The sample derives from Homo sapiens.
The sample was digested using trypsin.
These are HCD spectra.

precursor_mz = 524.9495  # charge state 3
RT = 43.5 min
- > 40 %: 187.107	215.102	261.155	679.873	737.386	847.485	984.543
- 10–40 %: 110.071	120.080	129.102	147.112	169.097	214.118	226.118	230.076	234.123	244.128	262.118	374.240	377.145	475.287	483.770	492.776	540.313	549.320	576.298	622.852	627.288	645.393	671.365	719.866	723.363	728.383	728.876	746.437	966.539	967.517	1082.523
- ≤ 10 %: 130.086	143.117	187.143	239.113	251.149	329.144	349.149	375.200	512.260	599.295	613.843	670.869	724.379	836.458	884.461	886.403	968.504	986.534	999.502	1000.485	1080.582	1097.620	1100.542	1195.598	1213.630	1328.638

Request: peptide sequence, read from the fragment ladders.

With a charge of 3+, the precursor at m/z 524.9495 amounts to 1571.827 Da as a neutral molecule.

Reading the y ions from the C-terminus, with water plus a proton (19.018) as the start:
y1 147.112: +128.094 = K
y2 261.155: +114.043 = N
y3 374.240: +113.085 = L/I
y4 475.287: +101.047 = T
y6 645.393: +170.106 = possibly A + V, or G + L/I
y7 746.437: +101.044 = T
y8 847.485: +101.048 = T
y9 984.543: +137.058 = H
y10 1097.620: +113.077 = L/I
The gap from the last y ion to the whole peptide (MH+) is 475.21, which corresponds to an unresolved gap

The b series goes from the N-terminus, and its starting value is a proton (1.007):
b2 215.102: +214.095 = possibly D + V
b3 329.144: +114.042 = N

Given the precursor mass, the b ion at 329.144 and the y ion at 1097.620 break bonds that are 147.08 apart: F

From these steps alone: [gap 214.095]NFLHTT[gap 170.106]TLNK. Read L as L or I.

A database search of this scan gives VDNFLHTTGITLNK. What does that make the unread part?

214.095 Da is VD, whose residues add up to 214.095.
170.106 Da is GI, whose residues add up to 170.106.
The whole peptide comes to 1571.831 Da, against 1571.827 measured.

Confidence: 0.99
What each peak is: 110.071 (imm. H), 120.080 (imm. F), 129.102 (y1-H2O), 130.086 (y1-NH3), 147.112 (y1), 187.107 (a2), 215.102 (b2), 230.076 (int(DN)), 234.123 (int(NF-CO)), 239.113 (int(HT)), 244.128 (y2-NH3), 251.149 (int(LH)), 261.155 (y2), 262.118 (int(NF)), 329.144 (b3), 374.240 (y3), 375.200 (int(NFL)), 377.145 (int(DNF)), 475.287 (y4), 483.770 (y9-H2O 2+), 492.776 (y9 2+), 512.260 (int(NFLH)), 540.313 (y10-H2O 2+), 549.320 (y10 2+), 613.843 (y11-H2O 2+), 622.852 (y11 2+), 645.393 (y6), 670.869 (y12-H2O 2+), 671.365 (y12-NH3 2+), 679.873 (y12 2+), 728.383 (y13-H2O 2+), 728.876 (y13-NH3 2+), 737.386 (y13 2+), 746.437 (y7), 847.485 (y8), 966.539 (y9-H2O), 967.517 (y9-NH3), 984.543 (y9), 1097.620 (y10)